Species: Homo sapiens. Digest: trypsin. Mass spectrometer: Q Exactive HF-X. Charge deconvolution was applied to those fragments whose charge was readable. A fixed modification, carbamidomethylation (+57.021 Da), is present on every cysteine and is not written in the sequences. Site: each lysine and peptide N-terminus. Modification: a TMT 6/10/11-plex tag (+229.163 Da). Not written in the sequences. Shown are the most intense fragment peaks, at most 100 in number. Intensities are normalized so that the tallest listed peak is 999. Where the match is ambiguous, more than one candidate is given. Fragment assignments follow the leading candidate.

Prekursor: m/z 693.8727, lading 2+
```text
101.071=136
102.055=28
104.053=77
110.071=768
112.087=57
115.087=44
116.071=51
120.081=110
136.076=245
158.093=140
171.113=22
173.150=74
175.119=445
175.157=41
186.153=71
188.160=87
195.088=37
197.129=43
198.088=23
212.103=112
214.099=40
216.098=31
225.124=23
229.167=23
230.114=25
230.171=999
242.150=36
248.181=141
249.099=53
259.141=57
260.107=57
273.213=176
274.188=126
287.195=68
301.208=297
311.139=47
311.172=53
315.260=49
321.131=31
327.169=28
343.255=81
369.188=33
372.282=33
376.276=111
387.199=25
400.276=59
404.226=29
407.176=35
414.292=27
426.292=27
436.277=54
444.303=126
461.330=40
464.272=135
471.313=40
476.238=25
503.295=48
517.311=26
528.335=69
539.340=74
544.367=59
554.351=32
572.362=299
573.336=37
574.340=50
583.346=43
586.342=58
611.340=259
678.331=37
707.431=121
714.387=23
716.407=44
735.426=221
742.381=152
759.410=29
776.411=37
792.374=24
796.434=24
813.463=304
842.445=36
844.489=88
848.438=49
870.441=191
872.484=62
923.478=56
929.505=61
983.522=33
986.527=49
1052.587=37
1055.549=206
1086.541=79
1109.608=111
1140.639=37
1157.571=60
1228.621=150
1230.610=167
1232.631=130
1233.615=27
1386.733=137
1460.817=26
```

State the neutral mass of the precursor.
Using (m/z − 1.00728) × 2, the mass is 1385.731 Da.

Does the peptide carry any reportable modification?
No.

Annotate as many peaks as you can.
tag ion at 230.171, y(1) at 175.119, b(1) at 301.208, b(3) at 611.340, imm(Y) at 136.076, b(5) at 870.441, a(1) at 273.213, b(4) at 742.381, y(1)-NH3 at 158.093, imm(Q) at 101.071, b(2) at 464.272, imm(F) at 120.081, y(8) at 1086.541, imm(M) at 104.053, y(2)-NH3 at 259.141, imm(R-NH3) at 112.087, y(7) at 923.478, a(2) at 436.277, a(3) at 583.346, y(6) at 776.411, a(5) at 842.445, internal-FMQ at 407.176, b(6) at 983.522, y(3) at 404.226, y(4) at 517.311, y(3)-NH3 at 387.199, a(4) at 714.387

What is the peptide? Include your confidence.
AYFMQLQTR
Probability correct: 99%
Other possibilities: none

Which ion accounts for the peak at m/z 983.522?
m/z 983.522: b(6), the first 6 residues (AYFMQL), charge 1+.

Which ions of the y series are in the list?
y1, y3, y4, y6, y7 and y8.

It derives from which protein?
DNA-directed RNA polymerase III subunit RPC10 (POLR3K, Q9Y2Y1), residues 77 to 85.